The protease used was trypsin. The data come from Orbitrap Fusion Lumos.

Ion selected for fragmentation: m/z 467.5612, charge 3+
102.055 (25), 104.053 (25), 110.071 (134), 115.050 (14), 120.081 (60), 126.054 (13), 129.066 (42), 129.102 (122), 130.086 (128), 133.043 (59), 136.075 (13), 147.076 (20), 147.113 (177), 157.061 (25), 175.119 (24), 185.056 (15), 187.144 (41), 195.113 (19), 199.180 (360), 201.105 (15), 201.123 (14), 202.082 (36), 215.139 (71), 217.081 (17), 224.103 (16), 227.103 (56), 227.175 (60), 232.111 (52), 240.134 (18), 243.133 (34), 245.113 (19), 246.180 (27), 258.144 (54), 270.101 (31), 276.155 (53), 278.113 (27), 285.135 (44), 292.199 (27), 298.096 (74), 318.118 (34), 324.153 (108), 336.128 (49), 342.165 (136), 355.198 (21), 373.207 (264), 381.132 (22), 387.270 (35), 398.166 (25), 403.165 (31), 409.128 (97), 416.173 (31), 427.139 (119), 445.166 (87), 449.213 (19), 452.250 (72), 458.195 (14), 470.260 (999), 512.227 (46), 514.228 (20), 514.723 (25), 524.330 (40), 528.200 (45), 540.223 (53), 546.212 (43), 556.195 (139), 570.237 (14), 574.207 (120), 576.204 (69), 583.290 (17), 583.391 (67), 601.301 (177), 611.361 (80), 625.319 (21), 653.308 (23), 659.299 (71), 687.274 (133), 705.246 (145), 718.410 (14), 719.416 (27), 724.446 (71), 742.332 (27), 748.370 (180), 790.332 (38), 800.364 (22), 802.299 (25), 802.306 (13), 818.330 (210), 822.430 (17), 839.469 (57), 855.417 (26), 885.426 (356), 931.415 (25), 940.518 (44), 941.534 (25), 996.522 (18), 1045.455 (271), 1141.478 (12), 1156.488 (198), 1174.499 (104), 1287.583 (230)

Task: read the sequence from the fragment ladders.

Neutral precursor mass: 1399.662 Da, from m/z 467.5612 at charge 3+.

y ions in order from the C-terminus, measured from water plus a proton (19.018):
y1 147.113: +128.095 = K
y2 276.155: +129.042 = E
y3 373.207: +97.052 = P
y4 470.260: +97.053 = P
y5 601.301: +131.041 = M
y6 748.370: +147.069 = F
y7 885.426: +137.056 = H
y8 1045.455: +160.029 = C(+57.02)
y9 1174.499: +129.044 = E
y10 1287.583: +113.084 = L/I
Going from the last y ion to the whole peptide (MH+): 113.09 = L/I

b series from the N-terminal end, starting value H+ (1.007):
b2 227.175: +226.168 = possibly L/I + L/I
b 653.308: +426.133 = a stretch that the mass alone does not identify
b 931.415: +278.107 = maybe D + Y, or F + M; order not shown

LLEC(cam)HFMPPEK matches; calculated mass 1399.663 Da. The masses do not tell L from I, so that choice is not read from the ladders.

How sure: firm, 99%
Peak annotations:
* 147.113 = y(1)
* 276.155 = y(2)
* 373.207 = y(3)
* 470.260 = y(4)
* 601.301 = y(5)
* 748.370 = y(6)
* 885.426 = y(7)
* 1045.455 = y(8)
* 1174.499 = y(9)
* 1287.583 = y(10)
* 227.175 = b(2)
* 653.308 = b(5)
* 931.415 = b(7)
* 129.102 = y(1)-H2O
* 130.086 = y(1)-NH3
* 258.144 = y(2)-H2O
* 355.198 = y(3)-H2O
* 452.250 = y(4)-H2O
* 583.290 = y(5)-H2O
* 514.228 = y(8)-H2O(2+)
* 514.723 = y(8)-NH3(2+)
* 1156.488 = y(9)-H2O
* 199.180 = a(2)
* 195.113 = PP internal
* 215.139 = LE-CO internal
* 227.103 = PE internal
* 243.133 = LE internal
* 270.101 = C(cam)H-CO internal
* 285.135 = HF internal
* 298.096 = C(cam)H internal
* 324.153 = PPE internal
* 403.165 = LEC(cam) internal
* 409.128 = EC(cam)H-H2O internal
* 416.173 = HFM internal
* 427.139 = EC(cam)H internal
* 445.166 = C(cam)HF internal
* 540.223 = LEC(cam)H internal
* 574.207 = EC(cam)HF internal
* 576.204 = C(cam)HFM internal
* 102.055 = immonium E
* 104.053 = immonium M
* 110.071 = immonium H
* 120.081 = immonium F
* 133.043 = immonium C(cam)